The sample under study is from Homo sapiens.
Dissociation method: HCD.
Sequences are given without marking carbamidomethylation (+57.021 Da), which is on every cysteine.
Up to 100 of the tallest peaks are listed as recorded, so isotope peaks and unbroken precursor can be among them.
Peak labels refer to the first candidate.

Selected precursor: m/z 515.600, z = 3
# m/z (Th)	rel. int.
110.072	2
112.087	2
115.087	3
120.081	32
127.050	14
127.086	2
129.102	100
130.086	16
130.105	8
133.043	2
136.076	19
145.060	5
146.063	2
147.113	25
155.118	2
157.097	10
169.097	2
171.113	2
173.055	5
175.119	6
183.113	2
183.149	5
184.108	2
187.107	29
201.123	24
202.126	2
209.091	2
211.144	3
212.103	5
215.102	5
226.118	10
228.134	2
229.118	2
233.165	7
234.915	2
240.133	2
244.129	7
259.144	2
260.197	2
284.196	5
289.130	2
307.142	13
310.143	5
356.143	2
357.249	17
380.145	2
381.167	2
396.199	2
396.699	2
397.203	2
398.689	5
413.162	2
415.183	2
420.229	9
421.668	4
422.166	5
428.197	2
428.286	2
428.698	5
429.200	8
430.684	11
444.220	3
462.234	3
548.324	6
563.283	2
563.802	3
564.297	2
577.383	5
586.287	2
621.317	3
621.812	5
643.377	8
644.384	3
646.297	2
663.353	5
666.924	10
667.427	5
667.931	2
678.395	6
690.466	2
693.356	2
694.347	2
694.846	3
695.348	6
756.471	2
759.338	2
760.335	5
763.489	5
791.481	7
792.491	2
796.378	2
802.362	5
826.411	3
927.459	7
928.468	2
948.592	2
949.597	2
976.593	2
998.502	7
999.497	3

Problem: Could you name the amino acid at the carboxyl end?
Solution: Residue: lysine (K).

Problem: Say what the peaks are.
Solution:
  120.081 imm(F)
  129.102 a1
  130.086 y1-17
  130.105 a1 isotope
  133.043 imm(C(cam))
  136.076 imm(Y)
  147.113 y1
  157.097 b1
  244.129 internal-DK
  307.142 y2
  380.145 internal-TYD
  420.229 y3
  462.234 internal-FDKA
  548.324 y4
  563.283 b9^2
  563.802 y9^2
  621.317 y10^2
  663.353 y5
  694.846 y11^2
  826.411 y6
  927.459 y7
  928.468 y7 isotope
  998.502 y8
  999.497 y8 isotope

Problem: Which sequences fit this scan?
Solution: (+43.01)-LFDKATYDKLCK
Assignment confidence: 0.99